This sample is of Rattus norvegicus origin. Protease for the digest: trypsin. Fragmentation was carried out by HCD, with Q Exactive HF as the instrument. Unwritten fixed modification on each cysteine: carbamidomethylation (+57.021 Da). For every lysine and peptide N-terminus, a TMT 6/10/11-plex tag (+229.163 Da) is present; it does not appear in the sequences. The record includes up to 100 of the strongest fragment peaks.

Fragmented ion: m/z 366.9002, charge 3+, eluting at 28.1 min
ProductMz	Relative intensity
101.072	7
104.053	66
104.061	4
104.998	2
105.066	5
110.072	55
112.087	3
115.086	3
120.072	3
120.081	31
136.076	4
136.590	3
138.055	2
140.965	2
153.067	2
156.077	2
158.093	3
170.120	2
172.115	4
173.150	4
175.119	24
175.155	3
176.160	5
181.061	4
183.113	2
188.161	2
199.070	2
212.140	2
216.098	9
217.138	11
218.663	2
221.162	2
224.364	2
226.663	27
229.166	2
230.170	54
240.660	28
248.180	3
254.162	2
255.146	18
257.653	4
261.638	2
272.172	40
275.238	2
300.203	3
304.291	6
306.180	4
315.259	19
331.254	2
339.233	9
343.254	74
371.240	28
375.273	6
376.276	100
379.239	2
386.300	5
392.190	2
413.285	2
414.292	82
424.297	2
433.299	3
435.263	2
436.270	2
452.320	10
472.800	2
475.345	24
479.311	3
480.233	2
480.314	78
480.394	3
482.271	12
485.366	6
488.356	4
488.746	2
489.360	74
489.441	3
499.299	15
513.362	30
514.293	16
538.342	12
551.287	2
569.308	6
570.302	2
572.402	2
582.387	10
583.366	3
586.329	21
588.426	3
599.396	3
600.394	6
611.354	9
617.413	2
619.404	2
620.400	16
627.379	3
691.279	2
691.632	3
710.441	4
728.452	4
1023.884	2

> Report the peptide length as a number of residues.
A total of 8 residues.

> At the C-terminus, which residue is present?
Arginine, symbol R.

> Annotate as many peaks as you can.
175.119 (y1), 272.172 (y2), 136.590 (y2^2+), 371.240 (y3), 499.299 (y4), 586.329 (y5), 343.254 (b1), 414.292 (b2), 513.362 (b3), 600.394 (b4), 728.452 (b5), 158.093 (y1-NH3), 254.162 (y2-H2O), 255.146 (y2-NH3), 482.271 (y4-NH3), 569.308 (y5-NH3), 582.387 (b4-H2O), 710.441 (b5-H2O), 315.259 (a1), 386.300 (a2), 485.366 (a3), 101.072 (imm(Q)), 112.087 (imm(R-NH3)), 230.170 (tag ion)

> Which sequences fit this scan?
1) LAVSQVPR, 99%

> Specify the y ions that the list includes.
y1, y2, y3, y4 and y5.

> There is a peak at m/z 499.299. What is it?
The signal at m/z 499.299 is annotated y4: the last 4 residues (QVPR), charge 1+.